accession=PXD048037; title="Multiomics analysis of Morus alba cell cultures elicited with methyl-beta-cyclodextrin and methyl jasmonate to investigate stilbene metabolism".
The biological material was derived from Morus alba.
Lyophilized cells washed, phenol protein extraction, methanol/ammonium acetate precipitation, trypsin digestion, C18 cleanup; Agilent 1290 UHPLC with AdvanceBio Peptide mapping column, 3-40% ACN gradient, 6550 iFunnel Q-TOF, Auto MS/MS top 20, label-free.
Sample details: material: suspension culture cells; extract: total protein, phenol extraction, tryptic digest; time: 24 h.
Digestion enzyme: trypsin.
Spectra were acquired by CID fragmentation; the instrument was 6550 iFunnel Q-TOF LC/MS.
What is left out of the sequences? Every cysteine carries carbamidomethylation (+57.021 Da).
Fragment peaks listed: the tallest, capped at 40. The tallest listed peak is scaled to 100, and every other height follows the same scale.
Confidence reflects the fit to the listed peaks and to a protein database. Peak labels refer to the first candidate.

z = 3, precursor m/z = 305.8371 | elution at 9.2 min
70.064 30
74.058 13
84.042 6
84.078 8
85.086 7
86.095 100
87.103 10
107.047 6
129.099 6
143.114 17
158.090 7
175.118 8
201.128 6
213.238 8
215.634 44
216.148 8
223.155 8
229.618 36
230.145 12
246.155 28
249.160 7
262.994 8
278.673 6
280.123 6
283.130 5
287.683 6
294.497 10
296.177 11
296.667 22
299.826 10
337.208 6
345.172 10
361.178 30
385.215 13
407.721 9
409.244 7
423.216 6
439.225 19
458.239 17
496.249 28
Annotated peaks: 175.118: y1 | 246.155: y2 | 361.178: y3 | 458.239: y4 | 229.618: y4++ | 407.721: y7++ | 230.145: b2 | 345.172: b3 | 158.090: y1-NH3 | 74.058: a1 | 299.826: precursor-H2O+++ | 70.064: imm. P | 86.095: imm. L/I
Putative peptide: TKDIPDAR
Confidence: firm
Other candidates: none
Modified residues: none | Calculated monoisotopic mass: 914.4821 Da | Mass error: +8.0 ppm | Explained intensity: 51% | Backbone bonds with an ion: 7 of 7 | Protein match: ATP synthase 24 kDa subunit (L484_005188, W9QC63) | Residues: 214-221 | Precursor neutral mass: 914.489 Da